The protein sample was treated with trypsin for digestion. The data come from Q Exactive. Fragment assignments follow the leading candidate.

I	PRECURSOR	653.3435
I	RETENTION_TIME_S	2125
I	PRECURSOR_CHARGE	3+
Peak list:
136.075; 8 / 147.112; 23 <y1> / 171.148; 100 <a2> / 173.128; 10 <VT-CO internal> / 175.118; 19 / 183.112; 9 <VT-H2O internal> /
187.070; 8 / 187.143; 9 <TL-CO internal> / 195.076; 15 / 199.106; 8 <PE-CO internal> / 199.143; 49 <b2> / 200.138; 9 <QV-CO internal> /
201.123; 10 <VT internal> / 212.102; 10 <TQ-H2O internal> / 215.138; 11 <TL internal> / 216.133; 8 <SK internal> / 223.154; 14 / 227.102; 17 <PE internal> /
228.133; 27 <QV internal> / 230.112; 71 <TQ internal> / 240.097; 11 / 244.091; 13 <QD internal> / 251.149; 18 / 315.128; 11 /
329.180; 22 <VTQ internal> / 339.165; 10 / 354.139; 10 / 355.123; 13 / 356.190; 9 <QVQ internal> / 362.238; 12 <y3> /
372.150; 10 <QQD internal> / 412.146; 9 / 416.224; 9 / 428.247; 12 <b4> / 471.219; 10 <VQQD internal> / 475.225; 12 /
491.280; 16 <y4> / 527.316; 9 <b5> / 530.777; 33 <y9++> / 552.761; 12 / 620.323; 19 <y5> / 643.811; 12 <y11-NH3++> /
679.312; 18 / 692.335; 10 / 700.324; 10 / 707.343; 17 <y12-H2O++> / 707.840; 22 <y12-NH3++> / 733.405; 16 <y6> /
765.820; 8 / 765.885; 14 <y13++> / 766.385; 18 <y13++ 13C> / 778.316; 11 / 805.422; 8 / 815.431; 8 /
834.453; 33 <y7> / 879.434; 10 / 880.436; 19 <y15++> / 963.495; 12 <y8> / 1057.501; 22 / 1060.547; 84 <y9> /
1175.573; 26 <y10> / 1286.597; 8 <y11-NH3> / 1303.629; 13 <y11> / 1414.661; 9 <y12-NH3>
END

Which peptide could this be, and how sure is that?
VVTQVQQDPETLEESKK
Assignment confidence: 99%